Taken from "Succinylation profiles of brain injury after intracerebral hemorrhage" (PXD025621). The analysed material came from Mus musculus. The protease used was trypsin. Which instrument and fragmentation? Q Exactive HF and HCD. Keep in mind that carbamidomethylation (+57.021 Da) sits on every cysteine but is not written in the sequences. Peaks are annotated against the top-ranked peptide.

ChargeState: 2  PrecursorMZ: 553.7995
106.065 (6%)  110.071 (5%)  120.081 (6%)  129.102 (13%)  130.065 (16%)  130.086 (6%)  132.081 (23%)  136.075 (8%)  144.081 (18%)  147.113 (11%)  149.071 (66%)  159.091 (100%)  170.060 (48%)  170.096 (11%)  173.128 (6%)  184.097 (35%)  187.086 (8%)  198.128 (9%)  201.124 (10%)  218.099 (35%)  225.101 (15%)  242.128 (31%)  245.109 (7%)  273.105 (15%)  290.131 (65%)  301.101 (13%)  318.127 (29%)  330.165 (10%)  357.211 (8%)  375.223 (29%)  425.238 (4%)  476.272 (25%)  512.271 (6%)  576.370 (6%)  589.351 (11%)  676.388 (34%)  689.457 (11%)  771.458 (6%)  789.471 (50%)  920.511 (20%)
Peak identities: 147.11: y1 +K, 375.22: y2 +K[Succinyl], 476.27: y3 +T, 589.35: y4 +L, 676.39: y5 +S, 789.47: y6 +L, 920.51: y7 +M, 318.13: b2 +WM, 129.10: y1-H2O, 130.09: y1-NH3, 357.21: y2-H2O, 771.46: y6-H2O, 290.13: a2, 173.13: int. LS-CO, 201.12: int. LS, 330.17: int. TK[Succinyl], 159.09: W immonium
Ranked matches:
* WMLSLTK[Succinyl]K (confidence 0.99)
Matched intensity: 52% | Backbone bonds with an ion: 7 of 7 | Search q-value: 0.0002 | Protein: 2',3'-cyclic-nucleotide 3'-phosphodiesterase (Cnp, P16330) | Observed mass: 1105.584 Da | Residues the ladder does not order: none